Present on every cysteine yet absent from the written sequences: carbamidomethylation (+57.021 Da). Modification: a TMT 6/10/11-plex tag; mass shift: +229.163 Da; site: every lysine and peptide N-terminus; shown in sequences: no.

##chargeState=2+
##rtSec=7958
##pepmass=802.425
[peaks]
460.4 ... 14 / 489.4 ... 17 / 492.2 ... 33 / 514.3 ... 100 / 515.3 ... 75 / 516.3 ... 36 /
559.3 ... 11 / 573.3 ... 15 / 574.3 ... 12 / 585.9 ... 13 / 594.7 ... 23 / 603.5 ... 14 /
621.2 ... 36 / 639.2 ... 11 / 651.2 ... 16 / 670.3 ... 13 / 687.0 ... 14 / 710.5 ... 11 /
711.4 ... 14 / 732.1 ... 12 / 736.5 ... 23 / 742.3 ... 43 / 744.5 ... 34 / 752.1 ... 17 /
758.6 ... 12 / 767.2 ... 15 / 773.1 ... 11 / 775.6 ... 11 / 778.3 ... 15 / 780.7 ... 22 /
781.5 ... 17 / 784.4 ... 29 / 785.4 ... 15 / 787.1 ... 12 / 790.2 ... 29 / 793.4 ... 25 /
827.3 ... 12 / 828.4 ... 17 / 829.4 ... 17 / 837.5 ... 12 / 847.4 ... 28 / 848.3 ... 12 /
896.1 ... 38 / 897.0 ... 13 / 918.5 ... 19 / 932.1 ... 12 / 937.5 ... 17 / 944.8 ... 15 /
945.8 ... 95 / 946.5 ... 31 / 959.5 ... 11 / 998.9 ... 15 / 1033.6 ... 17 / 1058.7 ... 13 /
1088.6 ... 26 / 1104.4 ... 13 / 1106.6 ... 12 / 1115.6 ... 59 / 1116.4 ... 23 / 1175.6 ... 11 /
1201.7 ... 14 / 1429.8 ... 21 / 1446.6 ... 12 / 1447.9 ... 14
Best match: AQSSGAVEEILDR
Conf.: very likely, 90%
PTMs: only the fixed ones
Monoisotopic mass: 1602.8416 Da
Backbone bonds with an ion: 4 of 12
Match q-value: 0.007
Protein match: BET1-like protein (Bet1l, A6HXK9)
Residues: 7-19
Organism: Rattus norvegicus
Precursor neutral mass: 1602.835 Da
Fragment matches: 1175.6: y11 | 959.5: b8 | 1201.7: b10 | 1429.8: b12 | 516.3: y4 or b3 | 1088.6: y10 or b9 | 793.4: precursor-18(2+)

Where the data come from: Material from Rattus norvegicus was analysed. Peptides were generated by digestion with trypsin. Peptides were fragmented with CID and the spectra were recorded on Orbitrap Fusion Lumos. The fragment scans are low resolution (about ±0.5 m/z).